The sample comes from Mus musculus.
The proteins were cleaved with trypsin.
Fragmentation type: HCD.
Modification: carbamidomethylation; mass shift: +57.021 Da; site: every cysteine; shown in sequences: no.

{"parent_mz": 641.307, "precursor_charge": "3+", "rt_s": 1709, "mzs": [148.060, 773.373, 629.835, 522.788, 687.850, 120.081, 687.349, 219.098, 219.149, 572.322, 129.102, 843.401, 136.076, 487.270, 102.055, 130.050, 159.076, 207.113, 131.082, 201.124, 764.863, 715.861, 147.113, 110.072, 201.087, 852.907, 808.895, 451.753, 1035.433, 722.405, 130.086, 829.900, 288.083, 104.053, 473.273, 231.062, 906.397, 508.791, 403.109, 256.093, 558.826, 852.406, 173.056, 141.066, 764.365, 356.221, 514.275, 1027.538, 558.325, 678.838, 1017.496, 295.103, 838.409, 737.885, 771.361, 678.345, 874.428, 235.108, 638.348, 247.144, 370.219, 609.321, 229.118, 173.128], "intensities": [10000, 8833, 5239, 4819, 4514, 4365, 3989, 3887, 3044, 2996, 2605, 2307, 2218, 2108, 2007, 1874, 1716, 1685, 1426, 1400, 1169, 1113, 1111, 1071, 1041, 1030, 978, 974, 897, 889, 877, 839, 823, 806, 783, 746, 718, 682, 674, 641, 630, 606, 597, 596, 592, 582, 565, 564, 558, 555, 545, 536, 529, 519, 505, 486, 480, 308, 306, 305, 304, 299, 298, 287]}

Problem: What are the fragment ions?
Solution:
102.055 → E immonium
130.050 → y1-18
131.082 → int(AS-28)
136.076 → Y immonium
141.066 → int(AS-18)
148.060 → y1
159.076 → int(AS)
173.056 → int(DG)
201.087 → y2-18
207.113 → int(YA-28)
219.098 → y2
231.062 → int(DD)
235.108 → int(YA)
288.083 → int(DDG)
370.219 → b6^2+
403.109 → int(DDGD)
451.753 → b7^2+
487.270 → b8^2+
514.275 → b9-17^2+
522.788 → b9^2+
572.322 → b10^2+
609.321 → b5-17
629.835 → b11^2+
678.345 → b12-18^2+
678.838 → b12-17^2+
687.349 → b12^2+
687.850 → b12^2+ 13C
715.861 → b13^2+
722.405 → b6-17
764.365 → b14-18^2+
764.863 → b14-17^2+
773.373 → b14^2+
808.895 → b15^2+
843.401 → b16-18^2+
852.406 → b16^2+
852.907 → b16^2+ 13C
1027.538 → b9-17

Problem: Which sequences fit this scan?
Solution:
1) RRNQAIYAAVDDGDASAE: 99%

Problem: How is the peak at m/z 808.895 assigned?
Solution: The peak at m/z 808.895 is the ion b15^2+, which here means the first 15 residues (RRNQAIYAAVDDGDA), charge 2+.

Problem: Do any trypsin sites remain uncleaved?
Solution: The sequence shows 2: after R1 and R2.

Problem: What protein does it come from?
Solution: Lariat debranching enzyme (Dbr1, Q923B1), residues 533 to 550.

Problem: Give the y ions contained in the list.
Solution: y1 and y2.